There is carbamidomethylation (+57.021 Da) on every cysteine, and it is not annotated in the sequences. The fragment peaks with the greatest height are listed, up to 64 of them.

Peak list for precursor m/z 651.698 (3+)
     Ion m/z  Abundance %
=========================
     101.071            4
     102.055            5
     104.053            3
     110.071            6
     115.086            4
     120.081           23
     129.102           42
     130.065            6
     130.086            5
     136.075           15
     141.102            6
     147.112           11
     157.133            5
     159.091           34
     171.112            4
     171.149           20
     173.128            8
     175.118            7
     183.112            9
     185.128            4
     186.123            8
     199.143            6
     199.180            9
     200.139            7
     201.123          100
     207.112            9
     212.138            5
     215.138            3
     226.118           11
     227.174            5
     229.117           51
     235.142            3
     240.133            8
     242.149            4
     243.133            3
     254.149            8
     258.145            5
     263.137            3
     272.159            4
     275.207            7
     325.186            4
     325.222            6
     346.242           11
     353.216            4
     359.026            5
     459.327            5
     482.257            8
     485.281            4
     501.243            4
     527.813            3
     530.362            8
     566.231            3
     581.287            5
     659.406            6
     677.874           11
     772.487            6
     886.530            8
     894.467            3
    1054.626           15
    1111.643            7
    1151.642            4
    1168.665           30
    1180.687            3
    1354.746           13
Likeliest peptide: DLLGTVWGGPANLEAIAKK
Estimated confidence: near certain, 99%
Close rivals: n/a
Monoisotopic mass: 1952.0731 Da
Intensity explained: 71%
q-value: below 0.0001
Protein's organism: Homo sapiens
Observed mass: 1952.072 Da
Order not shown by the fragments: D1-L2, L3-V6, P10-A11
Identified fragments: y1 at 147.112 | y2 at 275.207 | y3 at 346.242 | y4 at 459.327 | y5 at 530.362 | y6 at 659.406 | y7 at 772.487 | y8 at 886.530 | y10 at 1054.626 | y10^2 at 527.813 | y11 at 1111.643 | y12 at 1168.665 | y13 at 1354.746 | y13^2 at 677.874 | b2 at 229.117 | y1-18 at 129.102 | y1-17 at 130.086 | y12-17 at 1151.642 | b5-18 at 482.257 | a2 at 201.123 | int(AI-28) at 157.133 | int(LG) at 171.112 | int(AI) at 185.128 | int(LL-28) at 199.180 | int(AK) at 200.139 | int(LE-28) at 215.138 | int(GPA) at 226.118 | int(LL) at 227.174 | int(GTV-18) at 240.133 | int(LE) at 243.133 | int(LGT-18) at 254.149 | int(GTV) at 258.145 | int(LGT) at 272.159 | immonium E at 102.055 | immonium W at 159.091

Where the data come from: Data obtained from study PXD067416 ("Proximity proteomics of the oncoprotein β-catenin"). Sample species: Homo sapiens. Experimental condition: strain: HEK293T; material: cells, streptavidin pull-down of biotinylated proteins; treatment: biotin; dose: 500 µM biotin; time: 3 h biotin labelling; medium: DMEM with 10% fetal bovine serum. Enzymatic digestion was performed using trypsin. The fragmentation method was HCD, and the measurements were made on LTQ Orbitrap Velos.